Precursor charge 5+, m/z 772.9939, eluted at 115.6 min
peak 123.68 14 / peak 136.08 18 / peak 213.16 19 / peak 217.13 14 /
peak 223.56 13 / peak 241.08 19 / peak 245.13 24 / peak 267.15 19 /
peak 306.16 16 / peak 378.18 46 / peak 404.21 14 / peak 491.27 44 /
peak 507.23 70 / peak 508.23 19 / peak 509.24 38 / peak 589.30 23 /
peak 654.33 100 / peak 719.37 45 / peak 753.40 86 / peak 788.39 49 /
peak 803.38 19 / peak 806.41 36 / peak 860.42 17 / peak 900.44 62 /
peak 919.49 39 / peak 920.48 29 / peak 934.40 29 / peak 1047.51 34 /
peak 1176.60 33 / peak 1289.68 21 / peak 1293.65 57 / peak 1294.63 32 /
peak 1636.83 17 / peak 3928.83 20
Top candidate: HLEEPLSLQELDTSSGVLLPFFDPDTNIVYLC[+71.0371]GK - 0.40
Assigned peaks: 136.08 Y immonium; 213.16 VL internal; 217.13 PF-CO internal; 245.13 PF internal; 378.18 y3; 491.27 y4; 508.23 YLC[+71.0371]G internal; 509.24 b4; 654.33 y5; 719.37 b6; 753.40 y6; 788.39 b7-H2O; 806.41 b7; 900.44 y15++; 919.49 b8; 1176.60 b10; 1289.68 b11; 1293.65 y11

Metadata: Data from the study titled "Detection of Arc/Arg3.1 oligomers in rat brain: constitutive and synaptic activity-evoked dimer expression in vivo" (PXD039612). Material from Rattus norvegicus was analysed. The digest was prepared with trypsin. Instrument and fragmentation method: Orbitrap Exploris 480, HCD.